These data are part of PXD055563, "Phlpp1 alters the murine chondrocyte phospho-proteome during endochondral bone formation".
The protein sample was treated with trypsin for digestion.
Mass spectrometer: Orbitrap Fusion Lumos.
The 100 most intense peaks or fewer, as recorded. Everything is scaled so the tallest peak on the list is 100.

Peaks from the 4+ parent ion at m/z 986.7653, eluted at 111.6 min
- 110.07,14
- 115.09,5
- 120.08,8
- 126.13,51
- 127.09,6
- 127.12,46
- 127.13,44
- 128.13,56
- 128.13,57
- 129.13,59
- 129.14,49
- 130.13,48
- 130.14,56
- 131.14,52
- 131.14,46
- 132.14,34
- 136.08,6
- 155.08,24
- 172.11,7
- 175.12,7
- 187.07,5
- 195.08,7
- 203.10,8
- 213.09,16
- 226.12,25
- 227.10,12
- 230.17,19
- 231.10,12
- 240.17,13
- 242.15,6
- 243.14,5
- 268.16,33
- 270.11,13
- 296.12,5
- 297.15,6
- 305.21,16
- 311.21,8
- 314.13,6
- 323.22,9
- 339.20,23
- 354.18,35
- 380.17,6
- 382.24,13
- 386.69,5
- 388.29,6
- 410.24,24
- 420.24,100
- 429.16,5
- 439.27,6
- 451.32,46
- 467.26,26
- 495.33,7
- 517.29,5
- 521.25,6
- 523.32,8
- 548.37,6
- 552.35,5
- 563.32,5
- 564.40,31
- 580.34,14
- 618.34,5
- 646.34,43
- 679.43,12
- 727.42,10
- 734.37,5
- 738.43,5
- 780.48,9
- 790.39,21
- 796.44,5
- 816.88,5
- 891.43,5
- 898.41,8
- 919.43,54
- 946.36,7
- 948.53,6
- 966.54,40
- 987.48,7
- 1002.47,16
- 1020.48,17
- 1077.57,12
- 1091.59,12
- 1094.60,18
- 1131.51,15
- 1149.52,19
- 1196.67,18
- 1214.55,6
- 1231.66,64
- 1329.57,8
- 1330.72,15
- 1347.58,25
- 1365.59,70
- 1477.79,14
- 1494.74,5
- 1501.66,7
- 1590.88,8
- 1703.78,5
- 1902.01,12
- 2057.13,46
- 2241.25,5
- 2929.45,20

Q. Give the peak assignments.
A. 451.32 (y1 +K(tmtpro)); 564.40 (y2 +L); 679.43 (y3 +D); 780.48 (y4 +T); 966.54 (y6 +GE); 1094.60 (y7 +Q); 1231.66 (y8 +H); 1330.72 (y9 +V); 1477.79 (y10 +F); 1590.88 (y11 +L); 2057.13 (y15); 2241.25 (y17 +AL); 420.24 (b1 +(tmtpro)-D); 517.29 (b2 +P); 646.34 (b3 +E); 790.39 (b5 +SG); 919.43 (b6 +E); 1020.48 (b7 +T); 1149.52 (b8 +E); 1365.59 (b10 +TD); 1703.78 (b14); 948.53 (y6-H2O); 1077.57 (y7-NH3); 1002.47 (b7-H2O); 1131.51 (b8-H2O); 1347.58 (b10-H2O); 1501.66 (b12-H2O); 618.34 (a3); 891.43 (a6); 127.09 (internal-PG-CO); 155.08 (internal-PG); 187.07 (internal-GE); 203.10 (internal-ET-CO); 213.09 (internal-DP); 226.12 (internal-PQ); 227.10 (internal-PE); 231.10 (internal-ET); 242.15 (internal-QL); 268.16 (internal-PGL); 270.11 (internal-DPG); 296.12 (internal-PES-H2O); 314.13 (internal-PES); 339.20 (internal-LPQ); 354.18 (internal-PQQ); 410.24 (internal-ALPQ); 467.26 (internal-LPQQ); 523.32 (internal-PGLAAL); 580.34 (internal-PQQLL); 727.42 (internal-PQQLLF); 110.07 (H immonium); 120.08 (F immonium); 305.21 (tag ion); 126.13 (tag reporter); 127.12 (tag reporter); 127.13 (tag reporter); 128.13 (tag reporter); 128.13 (tag reporter); 129.13 (tag reporter); 129.14 (tag reporter); 130.13 (tag reporter); 130.14 (tag reporter); 131.14 (tag reporter); 131.14 (tag reporter); 132.14 (tag reporter)

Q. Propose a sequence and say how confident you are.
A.
#1 (tmtpro)-DPESGETETDPGLAALPQQLLFVHQGETDLK(tmtpro) (firm)